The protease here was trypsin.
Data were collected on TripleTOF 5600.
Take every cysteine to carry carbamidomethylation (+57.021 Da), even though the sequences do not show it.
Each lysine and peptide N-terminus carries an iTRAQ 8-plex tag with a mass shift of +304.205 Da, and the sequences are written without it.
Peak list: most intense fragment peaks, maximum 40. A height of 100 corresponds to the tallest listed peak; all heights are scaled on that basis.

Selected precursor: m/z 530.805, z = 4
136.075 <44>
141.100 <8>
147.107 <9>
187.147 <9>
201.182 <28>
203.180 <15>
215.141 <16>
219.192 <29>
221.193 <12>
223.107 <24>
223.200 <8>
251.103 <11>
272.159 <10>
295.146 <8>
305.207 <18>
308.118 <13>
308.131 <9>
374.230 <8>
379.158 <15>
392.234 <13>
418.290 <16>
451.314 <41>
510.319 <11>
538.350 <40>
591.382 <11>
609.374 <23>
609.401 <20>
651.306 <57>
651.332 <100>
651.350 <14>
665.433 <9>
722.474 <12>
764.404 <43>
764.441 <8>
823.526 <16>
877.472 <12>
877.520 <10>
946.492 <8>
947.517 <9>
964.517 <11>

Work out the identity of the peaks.
451.31 = y1 +K, 538.35 = y2 +S, 722.47 = y4 +IA, 823.53 = y5 +T, 651.33 = b4, 764.40 = b5 +L, 964.52 = b7 +LS, 591.38 = y3-18, 223.11 = int. SY-28, 251.10 = int. SY, 272.16 = int. GLT, 136.08 = imm. Y

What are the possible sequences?
  SGSDLLSYGLTIASK [99%]

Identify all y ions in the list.
y1, y2, y4 and y5.